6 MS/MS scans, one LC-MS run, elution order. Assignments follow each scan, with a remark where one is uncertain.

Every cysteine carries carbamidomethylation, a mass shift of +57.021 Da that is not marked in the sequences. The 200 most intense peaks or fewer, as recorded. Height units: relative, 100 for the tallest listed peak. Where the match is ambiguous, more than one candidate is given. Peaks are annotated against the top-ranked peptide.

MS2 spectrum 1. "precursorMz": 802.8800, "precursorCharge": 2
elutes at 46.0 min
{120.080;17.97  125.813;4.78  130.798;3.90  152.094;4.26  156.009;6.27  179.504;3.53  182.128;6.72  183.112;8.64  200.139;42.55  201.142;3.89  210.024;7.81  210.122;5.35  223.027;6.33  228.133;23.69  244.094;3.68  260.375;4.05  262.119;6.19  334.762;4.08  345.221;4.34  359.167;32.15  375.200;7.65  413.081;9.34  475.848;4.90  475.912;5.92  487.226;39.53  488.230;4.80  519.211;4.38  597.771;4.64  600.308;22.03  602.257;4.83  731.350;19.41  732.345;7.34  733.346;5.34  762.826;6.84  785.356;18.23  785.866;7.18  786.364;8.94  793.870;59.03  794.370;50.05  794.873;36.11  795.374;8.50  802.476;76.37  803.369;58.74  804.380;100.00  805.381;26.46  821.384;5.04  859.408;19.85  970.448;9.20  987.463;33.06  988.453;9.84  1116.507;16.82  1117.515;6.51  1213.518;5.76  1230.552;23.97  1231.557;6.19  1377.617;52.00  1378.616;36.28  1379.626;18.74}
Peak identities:
| m/z | ion |
|---|---|
| 359.167 | y3 |
| 487.226 | y4 |
| 600.308 | y5 |
| 731.350 | y6 |
| 859.408 | y7 |
| 987.463 | y8 |
| 1116.507 | y9 |
| 1230.552 | y10 |
| 1377.617 | y11 |
| 228.133 | b2 |
| 375.200 | b3 |
| 970.448 | y8-NH3 |
| 1213.518 | y10-NH3 |
| 210.122 | b2-H2O |
| 200.139 | a2 |
| 793.870 | prec-H2O++ |
| 244.094 | int(NE) |
| 262.119 | int(FN) |
| 120.080 | immonium F |
| 201.142 | a2 isotope |
| 488.230 | y4 isotope |
| 794.370 | prec-H2O++ isotope |
| 794.873 | prec-H2O++ 2nd isotope |
| 795.374 | prec-H2O++ 3rd isotope |
| 1117.515 | y9 isotope |
| 1231.557 | y10 isotope |
| 1378.616 | y11 isotope |
| 1379.626 | y11 2nd isotope |
Hits:
#1 QVFNEQQMIQSN[Ammonia-loss]R - 0.70

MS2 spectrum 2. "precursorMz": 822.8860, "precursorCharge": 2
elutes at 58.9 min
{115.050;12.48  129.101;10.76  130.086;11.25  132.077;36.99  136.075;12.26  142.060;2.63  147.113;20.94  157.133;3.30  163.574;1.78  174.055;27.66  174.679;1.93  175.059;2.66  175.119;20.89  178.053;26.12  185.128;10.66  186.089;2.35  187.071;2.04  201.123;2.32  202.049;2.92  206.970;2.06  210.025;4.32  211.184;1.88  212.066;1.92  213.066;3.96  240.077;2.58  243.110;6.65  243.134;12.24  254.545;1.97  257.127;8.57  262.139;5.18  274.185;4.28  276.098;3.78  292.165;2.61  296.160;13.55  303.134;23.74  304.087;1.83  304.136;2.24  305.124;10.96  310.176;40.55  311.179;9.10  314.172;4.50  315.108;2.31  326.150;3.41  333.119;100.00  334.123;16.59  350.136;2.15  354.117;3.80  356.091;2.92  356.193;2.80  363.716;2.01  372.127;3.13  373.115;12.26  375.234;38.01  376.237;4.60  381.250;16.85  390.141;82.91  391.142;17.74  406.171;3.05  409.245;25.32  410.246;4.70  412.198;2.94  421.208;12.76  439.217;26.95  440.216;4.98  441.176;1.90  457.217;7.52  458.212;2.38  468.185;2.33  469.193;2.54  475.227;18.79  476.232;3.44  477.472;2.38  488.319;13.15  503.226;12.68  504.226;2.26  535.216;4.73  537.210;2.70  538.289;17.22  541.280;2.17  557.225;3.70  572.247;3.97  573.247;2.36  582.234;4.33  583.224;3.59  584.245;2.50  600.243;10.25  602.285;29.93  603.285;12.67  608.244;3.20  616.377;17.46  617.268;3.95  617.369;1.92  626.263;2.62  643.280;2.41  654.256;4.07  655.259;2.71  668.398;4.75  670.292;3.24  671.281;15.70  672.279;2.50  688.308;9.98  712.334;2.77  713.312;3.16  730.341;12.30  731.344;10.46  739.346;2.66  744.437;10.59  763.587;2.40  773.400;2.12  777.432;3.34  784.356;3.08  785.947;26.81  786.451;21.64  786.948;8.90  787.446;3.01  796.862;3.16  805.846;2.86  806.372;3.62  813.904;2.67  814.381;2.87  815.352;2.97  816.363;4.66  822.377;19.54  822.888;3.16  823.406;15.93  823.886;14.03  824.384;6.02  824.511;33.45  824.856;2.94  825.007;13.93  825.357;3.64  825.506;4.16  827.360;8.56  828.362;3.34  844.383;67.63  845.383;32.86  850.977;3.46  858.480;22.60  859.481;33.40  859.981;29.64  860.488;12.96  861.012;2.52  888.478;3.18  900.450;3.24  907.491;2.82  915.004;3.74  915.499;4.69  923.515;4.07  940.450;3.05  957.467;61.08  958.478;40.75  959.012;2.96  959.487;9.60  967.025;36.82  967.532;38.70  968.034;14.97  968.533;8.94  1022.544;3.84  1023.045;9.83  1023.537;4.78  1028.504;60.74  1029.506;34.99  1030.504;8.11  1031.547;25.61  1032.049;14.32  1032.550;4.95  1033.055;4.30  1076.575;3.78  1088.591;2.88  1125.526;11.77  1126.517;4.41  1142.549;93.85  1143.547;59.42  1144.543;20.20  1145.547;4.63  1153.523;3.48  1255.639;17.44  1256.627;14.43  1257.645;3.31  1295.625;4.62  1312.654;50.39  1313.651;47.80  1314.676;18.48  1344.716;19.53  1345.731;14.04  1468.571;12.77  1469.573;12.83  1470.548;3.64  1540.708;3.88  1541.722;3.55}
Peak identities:
| m/z | ion |
|---|---|
| 147.113 | y1 |
| 310.176 | y2 |
| 439.217 | y3 |
| 602.285 | y4 |
| 730.341 | y5 |
| 844.383 | y6 |
| 957.467 | y7 |
| 1028.504 | y8 |
| 1142.549 | y9 |
| 1255.639 | y10 |
| 1312.654 | y11 |
| 333.119 | b2 |
| 390.141 | b3 |
| 503.226 | b4 |
| 617.268 | b5 |
| 688.308 | b6 |
| 129.101 | y1-H2O |
| 130.086 | y1-NH3 |
| 292.165 | y2-H2O |
| 421.208 | y3-H2O |
| 712.334 | y5-H2O |
| 713.312 | y5-NH3 |
| 827.360 | y6-NH3 |
| 940.450 | y7-NH3 |
| 1125.526 | y9-NH3 |
| 1295.625 | y11-NH3 |
| 315.108 | b2-H2O |
| 372.127 | b3-H2O |
| 373.115 | b3-NH3 |
| 600.243 | b5-NH3 |
| 670.292 | b6-H2O |
| 671.281 | b6-NH3 |
| 784.356 | b7-NH3 |
| 305.124 | a2 |
| 475.227 | a4 |
| 814.381 | prec-NH3++ |
| 822.888 | prec++ |
| 157.133 | int(AL-CO) |
| 185.128 | int(AL) |
| 186.089 | int(NA) |
| 243.110 | int(NQ) |
| 276.098 | int(W[Dioxidation]G) |
| 356.193 | int(LNQ) |
| 406.171 | int(NQY) |
| 535.216 | int(NQYE) |
| 136.075 | immonium Y |
| 311.179 | y2 isotope |
| 334.123 | b2 isotope |
| 391.142 | b3 isotope |
| 476.232 | a4 isotope |
| 504.226 | b4 isotope |
| 603.285 | y4 isotope |
| 672.279 | b6-NH3 isotope |
| 731.344 | y5 isotope |
| 828.362 | y6-NH3 isotope |
| 845.383 | y6 isotope |
| 958.478 | y7 isotope |
| 959.487 | y7 2nd isotope |
| 1029.506 | y8 isotope |
| 1030.504 | y8 2nd isotope |
| 1143.547 | y9 isotope |
| 1144.543 | y9 2nd isotope |
| 1145.547 | y9 3rd isotope |
| 1313.651 | y11 isotope |
Hits:
#1 NW[Dioxidation]GLNALNQYEYK - 0.90
Bond coverage: 11 of 12

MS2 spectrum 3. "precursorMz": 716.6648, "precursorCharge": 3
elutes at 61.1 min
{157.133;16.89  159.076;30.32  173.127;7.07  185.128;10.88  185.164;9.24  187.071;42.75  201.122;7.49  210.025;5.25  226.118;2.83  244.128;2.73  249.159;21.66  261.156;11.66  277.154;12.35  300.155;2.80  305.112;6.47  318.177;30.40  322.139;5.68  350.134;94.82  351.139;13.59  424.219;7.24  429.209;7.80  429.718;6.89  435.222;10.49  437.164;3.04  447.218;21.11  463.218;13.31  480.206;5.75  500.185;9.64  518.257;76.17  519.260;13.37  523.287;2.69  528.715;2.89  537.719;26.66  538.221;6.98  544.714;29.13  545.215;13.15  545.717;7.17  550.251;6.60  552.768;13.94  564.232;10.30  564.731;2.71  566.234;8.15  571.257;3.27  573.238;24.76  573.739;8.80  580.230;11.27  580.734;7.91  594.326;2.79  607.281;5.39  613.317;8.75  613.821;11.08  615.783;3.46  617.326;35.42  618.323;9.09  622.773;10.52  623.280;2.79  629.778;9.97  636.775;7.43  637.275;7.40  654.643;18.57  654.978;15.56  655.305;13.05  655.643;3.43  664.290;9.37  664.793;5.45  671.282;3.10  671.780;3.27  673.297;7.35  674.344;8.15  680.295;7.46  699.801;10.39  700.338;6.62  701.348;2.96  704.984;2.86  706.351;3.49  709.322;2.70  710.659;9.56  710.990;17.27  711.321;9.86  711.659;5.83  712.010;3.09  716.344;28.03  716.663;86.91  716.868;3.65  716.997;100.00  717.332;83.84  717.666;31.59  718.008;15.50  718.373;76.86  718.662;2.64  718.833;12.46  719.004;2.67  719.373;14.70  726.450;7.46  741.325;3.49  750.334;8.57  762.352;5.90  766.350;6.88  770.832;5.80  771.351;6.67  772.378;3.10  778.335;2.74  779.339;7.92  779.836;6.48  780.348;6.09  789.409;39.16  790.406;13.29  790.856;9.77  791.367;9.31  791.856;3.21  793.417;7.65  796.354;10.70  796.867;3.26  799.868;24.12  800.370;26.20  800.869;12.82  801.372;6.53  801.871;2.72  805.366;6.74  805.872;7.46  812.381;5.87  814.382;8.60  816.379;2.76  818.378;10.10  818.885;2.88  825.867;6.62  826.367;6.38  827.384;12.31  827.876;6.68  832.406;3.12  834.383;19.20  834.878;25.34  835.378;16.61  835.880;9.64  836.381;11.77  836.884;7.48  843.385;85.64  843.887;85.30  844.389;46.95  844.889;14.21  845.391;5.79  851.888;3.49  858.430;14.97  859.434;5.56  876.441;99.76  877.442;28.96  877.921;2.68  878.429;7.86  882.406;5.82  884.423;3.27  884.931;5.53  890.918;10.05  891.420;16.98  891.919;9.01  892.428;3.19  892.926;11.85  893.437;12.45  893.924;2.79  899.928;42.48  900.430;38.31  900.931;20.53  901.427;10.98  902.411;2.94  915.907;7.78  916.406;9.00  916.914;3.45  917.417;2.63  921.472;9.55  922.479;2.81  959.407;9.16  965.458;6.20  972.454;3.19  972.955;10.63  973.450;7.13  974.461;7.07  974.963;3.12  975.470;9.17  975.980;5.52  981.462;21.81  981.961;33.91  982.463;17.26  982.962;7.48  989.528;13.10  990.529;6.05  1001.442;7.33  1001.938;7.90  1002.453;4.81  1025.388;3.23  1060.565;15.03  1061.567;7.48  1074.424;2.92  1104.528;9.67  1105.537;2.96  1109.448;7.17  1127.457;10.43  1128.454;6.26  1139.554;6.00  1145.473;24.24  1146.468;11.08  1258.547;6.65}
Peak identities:
| m/z | ion |
|---|---|
| 261.156 | y2 |
| 318.177 | y3 |
| 447.218 | y4 |
| 518.257 | y5 |
| 617.326 | y6 |
| 718.373 | y7 |
| 789.409 | y8 |
| 876.441 | y9 |
| 989.528 | y10 |
| 1060.565 | y11 |
| 799.868 | y16++ |
| 843.385 | y17++ |
| 899.928 | y18++ |
| 981.462 | y19++ |
| 654.643 | y19+++ |
| 187.071 | b2 |
| 350.134 | b3 |
| 463.218 | b4 |
| 550.251 | b5 |
| 244.128 | y2-NH3 |
| 429.209 | y4-H2O |
| 772.378 | y8-NH3 |
| 858.430 | y9-H2O |
| 429.718 | y9-H2O++ |
| 762.352 | y15-H2O++ |
| 834.383 | y17-H2O++ |
| 834.878 | y17-NH3++ |
| 890.918 | y18-H2O++ |
| 891.420 | y18-NH3++ |
| 972.454 | y19-H2O++ |
| 972.955 | y19-NH3++ |
| 159.076 | a2 |
| 322.139 | a3 |
| 435.222 | a4 |
| 710.659 | prec-H2O+++ |
| 710.990 | prec-NH3+++ |
| 716.663 | prec+++ |
| 157.133 | int(AL-CO) |
| 173.127 | int(LS-CO) |
| 185.128 | int(AL) |
| 201.122 | int(LS) |
| 249.159 | int(YL-CO) |
| 277.154 | int(YL) |
| 300.155 | int(VAE) |
| 351.139 | b3 isotope |
| 519.260 | y5 isotope |
| 654.978 | y19+++ isotope |
| 711.321 | prec-NH3+++ isotope |
| 711.659 | prec-NH3+++ 2nd isotope |
| 716.997 | prec+++ isotope |
| 717.332 | prec+++ 2nd isotope |
| 717.666 | prec+++ 3rd isotope |
| 790.406 | y8 isotope |
| 800.370 | y16++ isotope |
| 800.869 | y16++ 2nd isotope |
| 801.372 | y16++ 3rd isotope |
| 835.378 | y17-NH3++ isotope |
| 835.880 | y17-NH3++ 2nd isotope |
| 836.381 | y17-NH3++ 3rd isotope |
| 843.887 | y17++ isotope |
| 844.389 | y17++ 2nd isotope |
| 844.889 | y17++ 3rd isotope |
| 859.434 | y9-H2O isotope |
| 877.442 | y9 isotope |
| 891.919 | y18-NH3++ isotope |
| 892.428 | y18-NH3++ 2nd isotope |
| 900.430 | y18++ isotope |
| 900.931 | y18++ 2nd isotope |
| 901.427 | y18++ 3rd isotope |
| 973.450 | y19-NH3++ isotope |
| 981.961 | y19++ isotope |
| 982.463 | y19++ 2nd isotope |
| 982.962 | y19++ 3rd isotope |
| 990.529 | y10 isotope |
| 1061.567 | y11 isotope |
Hits:
#1 GEYLSGSQLDALSATVAEGNK with a potassium ion in place of a proton (+37.956 Da); the site is not settled - 0.90

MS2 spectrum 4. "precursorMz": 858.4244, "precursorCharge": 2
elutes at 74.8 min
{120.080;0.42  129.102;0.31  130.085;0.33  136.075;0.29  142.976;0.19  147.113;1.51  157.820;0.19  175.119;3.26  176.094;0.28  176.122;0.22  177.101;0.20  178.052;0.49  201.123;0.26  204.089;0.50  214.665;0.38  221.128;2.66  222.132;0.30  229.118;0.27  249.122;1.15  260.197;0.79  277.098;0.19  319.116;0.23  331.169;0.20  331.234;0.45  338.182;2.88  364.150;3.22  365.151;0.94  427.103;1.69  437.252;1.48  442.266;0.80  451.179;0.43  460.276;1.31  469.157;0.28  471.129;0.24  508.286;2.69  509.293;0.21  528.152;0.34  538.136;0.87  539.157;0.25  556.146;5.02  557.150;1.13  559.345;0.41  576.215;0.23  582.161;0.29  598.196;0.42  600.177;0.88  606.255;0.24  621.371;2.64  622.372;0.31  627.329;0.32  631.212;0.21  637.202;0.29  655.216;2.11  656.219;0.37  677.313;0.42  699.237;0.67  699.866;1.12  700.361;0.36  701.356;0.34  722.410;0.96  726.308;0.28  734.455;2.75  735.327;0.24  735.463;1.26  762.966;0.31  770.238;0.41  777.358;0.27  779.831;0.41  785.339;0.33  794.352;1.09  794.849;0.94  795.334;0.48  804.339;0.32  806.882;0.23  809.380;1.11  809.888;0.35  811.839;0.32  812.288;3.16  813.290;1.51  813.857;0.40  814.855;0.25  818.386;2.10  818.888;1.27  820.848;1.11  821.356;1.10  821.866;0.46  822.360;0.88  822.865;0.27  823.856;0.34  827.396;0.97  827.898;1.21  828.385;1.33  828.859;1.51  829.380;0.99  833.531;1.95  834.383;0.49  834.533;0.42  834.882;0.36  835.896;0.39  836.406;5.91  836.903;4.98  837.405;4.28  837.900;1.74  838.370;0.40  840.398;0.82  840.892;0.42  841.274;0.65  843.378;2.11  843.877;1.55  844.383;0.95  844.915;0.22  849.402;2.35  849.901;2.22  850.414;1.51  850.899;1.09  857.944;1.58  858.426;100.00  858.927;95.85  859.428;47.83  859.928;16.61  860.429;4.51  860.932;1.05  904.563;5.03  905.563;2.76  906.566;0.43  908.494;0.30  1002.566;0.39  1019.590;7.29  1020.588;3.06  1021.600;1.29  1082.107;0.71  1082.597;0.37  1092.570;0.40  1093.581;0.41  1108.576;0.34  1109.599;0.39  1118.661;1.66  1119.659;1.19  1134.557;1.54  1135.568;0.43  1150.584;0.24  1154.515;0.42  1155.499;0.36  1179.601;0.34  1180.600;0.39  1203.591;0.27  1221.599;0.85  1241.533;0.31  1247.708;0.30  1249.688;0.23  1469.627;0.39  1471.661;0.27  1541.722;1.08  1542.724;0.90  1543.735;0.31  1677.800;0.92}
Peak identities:
| m/z | ion |
|---|---|
| 175.119 | y1 |
| 338.182 | y2 |
| 437.252 | y3 |
| 508.286 | y4 |
| 621.371 | y5 |
| 734.455 | y6 |
| 833.531 | y7 |
| 904.563 | y8 |
| 1019.590 | y9 |
| 1118.661 | y10 |
| 1247.708 | y11 |
| 469.157 | b4 |
| 598.196 | b5 |
| 812.288 | b7 |
| 1541.722 | b14 |
| 1002.566 | y9-NH3 |
| 858.426 | prec++ |
| 136.075 | immonium Y |
| 176.122 | y1 isotope |
| 509.293 | y4 isotope |
| 622.372 | y5 isotope |
| 735.463 | y6 isotope |
| 813.290 | b7 isotope |
| 834.533 | y7 isotope |
| 858.927 | prec++ isotope |
| 859.428 | prec++ 2nd isotope |
| 859.928 | prec++ 3rd isotope |
| 905.563 | y8 isotope |
| 906.566 | y8 2nd isotope |
| 1020.588 | y9 isotope |
| 1021.600 | y9 2nd isotope |
| 1119.659 | y10 isotope |
| 1542.724 | b14 isotope |
| 1543.735 | b14 2nd isotope |
Hits:
#1 STEEEVDAVILAVYR with a sodium ion in place of a proton (+21.982 Da); the site is not settled - 0.90

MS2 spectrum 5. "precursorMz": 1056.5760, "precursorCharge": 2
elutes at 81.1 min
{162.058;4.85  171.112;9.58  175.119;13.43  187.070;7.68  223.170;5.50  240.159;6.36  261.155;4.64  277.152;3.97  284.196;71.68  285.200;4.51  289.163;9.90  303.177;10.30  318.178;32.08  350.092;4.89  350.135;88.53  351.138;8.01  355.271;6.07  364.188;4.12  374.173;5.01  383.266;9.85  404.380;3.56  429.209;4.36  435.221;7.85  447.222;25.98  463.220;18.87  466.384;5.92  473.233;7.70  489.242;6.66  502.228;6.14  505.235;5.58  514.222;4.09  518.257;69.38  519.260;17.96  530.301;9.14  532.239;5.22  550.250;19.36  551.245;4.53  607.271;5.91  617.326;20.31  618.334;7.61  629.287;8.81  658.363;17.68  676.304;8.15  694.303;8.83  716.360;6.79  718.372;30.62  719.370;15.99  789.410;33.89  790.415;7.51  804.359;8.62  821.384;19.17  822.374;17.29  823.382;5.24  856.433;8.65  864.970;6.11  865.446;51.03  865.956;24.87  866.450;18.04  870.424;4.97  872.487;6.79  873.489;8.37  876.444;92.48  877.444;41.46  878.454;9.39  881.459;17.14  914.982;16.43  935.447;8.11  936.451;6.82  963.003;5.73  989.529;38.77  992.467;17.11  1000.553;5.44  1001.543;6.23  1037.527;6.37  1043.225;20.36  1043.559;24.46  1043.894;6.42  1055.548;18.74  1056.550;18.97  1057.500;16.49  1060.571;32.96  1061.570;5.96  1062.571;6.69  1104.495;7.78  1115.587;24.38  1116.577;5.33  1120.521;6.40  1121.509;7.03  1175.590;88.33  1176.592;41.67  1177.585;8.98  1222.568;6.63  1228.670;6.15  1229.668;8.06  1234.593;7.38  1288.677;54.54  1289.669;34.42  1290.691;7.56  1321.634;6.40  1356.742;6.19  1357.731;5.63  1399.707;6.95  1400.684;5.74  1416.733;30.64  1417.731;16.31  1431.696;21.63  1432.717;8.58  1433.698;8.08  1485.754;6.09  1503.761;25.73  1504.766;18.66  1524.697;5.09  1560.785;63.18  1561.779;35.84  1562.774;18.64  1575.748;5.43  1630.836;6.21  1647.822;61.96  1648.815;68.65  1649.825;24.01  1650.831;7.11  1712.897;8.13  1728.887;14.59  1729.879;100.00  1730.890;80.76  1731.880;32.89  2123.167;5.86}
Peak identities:
| m/z | ion |
|---|---|
| 175.119 | y1 |
| 289.163 | y2 |
| 530.301 | y4 |
| 658.363 | y5 |
| 872.487 | y7 |
| 1000.553 | y8 |
| 1115.587 | y9 |
| 1228.670 | y10 |
| 1356.742 | y11 |
| 1485.754 | y12 |
| 1729.879 | y14 |
| 865.446 | y14++ |
| 914.982 | y15++ |
| 171.112 | b2 |
| 284.196 | b3 |
| 383.266 | b4 |
| 856.433 | y14-H2O++ |
| 963.003 | y16-NH3++ |
| 355.271 | a4 |
| 374.173 | int(PFE) |
| 502.228 | int(PFEQ) |
| 518.257 | int(FEQL) |
| 285.200 | b3 isotope |
| 519.260 | int(FEQL) isotope |
| 865.956 | y14++ isotope |
| 866.450 | y14++ 2nd isotope |
| 1229.668 | y10 isotope |
| 1730.890 | y14 isotope |
| 1731.880 | y14 2nd isotope |
Hits:
#1 AVIVPFEQLN[Deamidated]QTLQQINR - 0.65
#2 AVIVPFEQLNQ[Deamidated]TLQQINR - 0.30
The fragments leave the site open.

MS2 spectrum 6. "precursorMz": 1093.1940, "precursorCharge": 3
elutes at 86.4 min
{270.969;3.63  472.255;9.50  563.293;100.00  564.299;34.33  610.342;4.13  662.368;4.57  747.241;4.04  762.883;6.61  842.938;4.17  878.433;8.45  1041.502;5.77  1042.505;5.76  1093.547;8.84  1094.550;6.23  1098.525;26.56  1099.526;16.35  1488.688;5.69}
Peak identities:
| m/z | ion |
|---|---|
| 563.293 | y4 |
| 662.368 | y5 |
| 878.433 | y7 |
| 1041.502 | y8 |
| 1098.525 | y9 |
| 1488.688 | y12 |
| 472.255 | b5 |
| 564.299 | y4 isotope |
| 1042.505 | y8 isotope |
| 1099.526 | y9 isotope |
Hits:
#1 GLPGFIN[Deamidated]ELLNSQEYLENFGYDTVPYQR - 0.35
#2 GLPGFINELLN[Deamidated]SQEYLENFGYDTVPYQR - 0.35
#3 GLPGFINELLNSQ[Deamidated]EYLENFGYDTVPYQR - 0.10
#4 GLPGFINELLNSQEYLEN[Deamidated]FGYDTVPYQR - 0.10

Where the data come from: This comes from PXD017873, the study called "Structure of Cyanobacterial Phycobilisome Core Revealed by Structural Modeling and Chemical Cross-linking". This sample is of Synechocystis sp. PCC 6803 substr. GT-S origin. Experimental condition: treatment: BS3 chemical cross-linking. The proteins had been digested by trypsin. For these measurements the instrument was Q Exactive HF.